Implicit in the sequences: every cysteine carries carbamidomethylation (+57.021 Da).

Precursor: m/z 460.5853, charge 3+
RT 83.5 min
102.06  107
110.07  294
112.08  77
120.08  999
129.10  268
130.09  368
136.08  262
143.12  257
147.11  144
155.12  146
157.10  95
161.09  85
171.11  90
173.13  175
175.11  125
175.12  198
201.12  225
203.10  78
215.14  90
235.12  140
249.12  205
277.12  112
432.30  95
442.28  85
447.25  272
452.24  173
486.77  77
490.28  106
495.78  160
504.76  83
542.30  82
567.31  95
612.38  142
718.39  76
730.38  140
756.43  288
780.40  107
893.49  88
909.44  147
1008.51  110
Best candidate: FELPHGSPQLVR
Certainty: 99%
PTMs: none
Formula: C63H98N18O17
Theoretical neutral mass: 1378.7357 Da
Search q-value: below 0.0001
Protein: Kinase suppressor of Ras 1 (Ksr1, Q61097)
Species: Mus musculus
Residues whose order the peaks leave open: F1-E2, G6-S7, P8-V11
Fragment ions:
| m/z | ion |
|---|---|
| 102.06 | imm. E |
| 110.07 | imm. H |
| 120.08 | imm. F |
| 175.12 | y1 |
| 235.12 | int(PH) |
| 249.12 | a2 |
| 277.12 | b2 |
| 447.25 | y8++ |
| 486.77 | y9-H2O++ |
| 495.78 | y9++ |
| 612.38 | y5 |
| 756.43 | y7 |
| 893.49 | y8 |
Likely co-fragmented peptide: TTGIVETHFTFK [z=3] - y1 147.11, b2 203.10, y4 542.30, y6 780.40, y7 909.44, y8 1008.51

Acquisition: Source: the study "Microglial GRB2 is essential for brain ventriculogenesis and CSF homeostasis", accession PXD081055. The biological source of the sample is Mus musculus. Conditions of this sample: material: whole brain; genotype: microglia-specific Grb2 knockout (Cx3cr1-Cre Grb2 fl/fl); health: hydrocephalus. enzyme=trypsin. These are HCD spectra acquired on Q Exactive Plus.